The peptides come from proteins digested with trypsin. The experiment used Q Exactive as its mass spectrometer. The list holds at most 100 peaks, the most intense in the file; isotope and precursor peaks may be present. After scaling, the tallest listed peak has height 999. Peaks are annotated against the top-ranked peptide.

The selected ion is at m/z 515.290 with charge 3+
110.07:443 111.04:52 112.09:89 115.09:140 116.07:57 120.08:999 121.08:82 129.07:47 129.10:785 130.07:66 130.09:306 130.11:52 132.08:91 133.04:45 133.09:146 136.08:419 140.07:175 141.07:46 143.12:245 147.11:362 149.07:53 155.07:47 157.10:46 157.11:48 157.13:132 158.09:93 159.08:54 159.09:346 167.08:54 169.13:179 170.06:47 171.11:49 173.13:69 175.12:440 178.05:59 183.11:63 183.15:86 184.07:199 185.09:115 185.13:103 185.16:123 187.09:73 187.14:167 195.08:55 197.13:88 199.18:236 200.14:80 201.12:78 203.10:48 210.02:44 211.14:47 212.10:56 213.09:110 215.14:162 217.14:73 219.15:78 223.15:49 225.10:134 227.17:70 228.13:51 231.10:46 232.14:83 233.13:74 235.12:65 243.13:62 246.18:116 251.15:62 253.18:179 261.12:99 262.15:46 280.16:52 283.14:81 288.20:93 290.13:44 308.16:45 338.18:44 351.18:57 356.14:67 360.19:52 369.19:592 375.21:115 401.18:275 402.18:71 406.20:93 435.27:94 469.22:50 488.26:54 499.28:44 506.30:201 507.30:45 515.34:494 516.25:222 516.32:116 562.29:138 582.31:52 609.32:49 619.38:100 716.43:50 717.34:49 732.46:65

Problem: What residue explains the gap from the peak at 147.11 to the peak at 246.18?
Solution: The gap equals 99.07 and corresponds to valine (V), which has a residue mass of 99.07.

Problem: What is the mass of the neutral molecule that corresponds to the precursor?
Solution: The expression (m/z − 1.00728) × 3 evaluates to 1542.848 Da.

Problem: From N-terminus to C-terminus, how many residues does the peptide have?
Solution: Peptide length = 13 residues.

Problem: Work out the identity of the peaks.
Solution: 129.10 = y1-H2O | 110.07 = imm. H | 136.08 = imm. Y | 147.11 = y1 | 130.09 = y1-NH3 | 506.30 = y4 | 246.18 = y2 | 213.09 = b2-H2O | 619.38 = y5 | 435.27 = y7++ | 732.46 = y6 | 130.11 = y1-H2O isotope | 203.10 = a2 | 231.10 = b2 | 507.30 = y4 isotope

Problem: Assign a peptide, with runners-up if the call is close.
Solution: ETIIMSHILPYVK 0.99

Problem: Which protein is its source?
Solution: Uncharacterized protein (XELAEV_18035488mg, A0A974CG04), residues 391 to 403; it is shared, with other genes numbering 3.

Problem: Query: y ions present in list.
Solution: y1, y2, y4, y5, y6 and y7.

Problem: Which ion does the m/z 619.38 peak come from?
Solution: m/z 619.38, ion y5, the last 5 residues (LPYVK), charge 1+.

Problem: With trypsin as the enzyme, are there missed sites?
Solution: Zero.